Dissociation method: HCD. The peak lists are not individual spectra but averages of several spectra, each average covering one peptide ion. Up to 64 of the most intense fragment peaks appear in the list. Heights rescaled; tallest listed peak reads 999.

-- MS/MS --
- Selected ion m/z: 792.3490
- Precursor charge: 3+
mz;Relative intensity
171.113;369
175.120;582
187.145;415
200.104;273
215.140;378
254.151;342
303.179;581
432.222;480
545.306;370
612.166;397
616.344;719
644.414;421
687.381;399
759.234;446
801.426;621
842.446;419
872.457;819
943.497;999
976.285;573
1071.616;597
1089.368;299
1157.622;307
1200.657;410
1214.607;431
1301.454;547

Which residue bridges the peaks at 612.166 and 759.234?
The gap equals 147.068 and corresponds to phenylalanine (F), which has a residue mass of 147.068.

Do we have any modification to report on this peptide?
Reportable modification: yes; cyclised carbamidomethylation on C1, carbamidomethylation on C3 and carbamidomethylation on C8.

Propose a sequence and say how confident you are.
1. C(pyrocam)HC(cam)GNFGC(cam)LETIAANAAIEQR, 99%

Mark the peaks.
ion	m/z
y9	943.497
y8	872.457
y5	616.344
y7	801.426
y1	175.120
y2	303.179
b8	976.285
b11-H2O	1301.454
y3	432.222
b6	759.234
int(TI-CO)	187.145
y6	687.381
b5	612.166
int(TI)	215.140
y4	545.306
y11	1157.622
b9	1089.368

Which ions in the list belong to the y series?
y1, y2, y3, y4, y5, y6, y7, y8, y9 and y11.

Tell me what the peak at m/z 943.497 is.
Ion y9 is the peak at m/z 943.497: the last 9 residues (AANAAIEQR), charge 1+.